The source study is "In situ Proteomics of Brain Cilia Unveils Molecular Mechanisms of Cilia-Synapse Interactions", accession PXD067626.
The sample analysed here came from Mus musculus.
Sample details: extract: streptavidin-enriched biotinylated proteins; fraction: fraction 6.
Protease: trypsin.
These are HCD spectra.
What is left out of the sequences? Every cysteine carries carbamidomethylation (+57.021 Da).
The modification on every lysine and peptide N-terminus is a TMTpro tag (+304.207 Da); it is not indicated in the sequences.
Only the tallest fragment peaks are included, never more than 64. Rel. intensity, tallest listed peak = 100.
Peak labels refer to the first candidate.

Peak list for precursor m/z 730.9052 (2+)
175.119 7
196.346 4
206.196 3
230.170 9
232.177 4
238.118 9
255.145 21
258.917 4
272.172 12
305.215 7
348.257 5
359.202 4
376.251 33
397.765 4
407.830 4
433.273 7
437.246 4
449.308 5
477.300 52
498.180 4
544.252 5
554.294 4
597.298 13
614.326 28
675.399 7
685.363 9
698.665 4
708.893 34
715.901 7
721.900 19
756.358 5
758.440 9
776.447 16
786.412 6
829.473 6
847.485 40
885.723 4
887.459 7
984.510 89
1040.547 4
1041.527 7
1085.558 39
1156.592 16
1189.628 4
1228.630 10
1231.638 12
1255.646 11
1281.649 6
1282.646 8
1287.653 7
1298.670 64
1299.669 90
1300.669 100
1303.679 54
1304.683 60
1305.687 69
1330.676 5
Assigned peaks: 175.119 (y_1), 255.145 (y_2-17), 272.172 (y_2), 305.215 (intact tag), 348.257 (a_1), 359.202 (y_3), 376.251 (b_1), 449.308 (a_2), 477.300 (b_2), 597.298 (y_6-17), 614.326 (y_6), 675.399 (b_4), 685.363 (y_7), 721.900 (prec-18^2), 758.440 (b_5-18), 776.447 (b_5), 786.412 (y_8), 829.473 (b_6-18), 847.485 (b_6), 887.459 (y_9), 984.510 (y_10), 1085.558 (y_11), 1189.628 (b_10)
Top hit: ATPTTAPGTSPR [confident]
PTMs: only the fixed ones
Molecular formula: C56[13C]7H106N16[15N]2O21
Monoisotopic mass: 1459.7955 Da
Precursor mass error: +0.2 ppm
Explained intensity: 41%
Cleavages seen: 9 of 11
From protein: Arf-GAP with GTPase, ANK repeat and PH domain-containing protein 3 (Agap3, Q8VHH5)
Neutral mass: 1459.796 Da
Order not fixed by the main ion series: P7-T9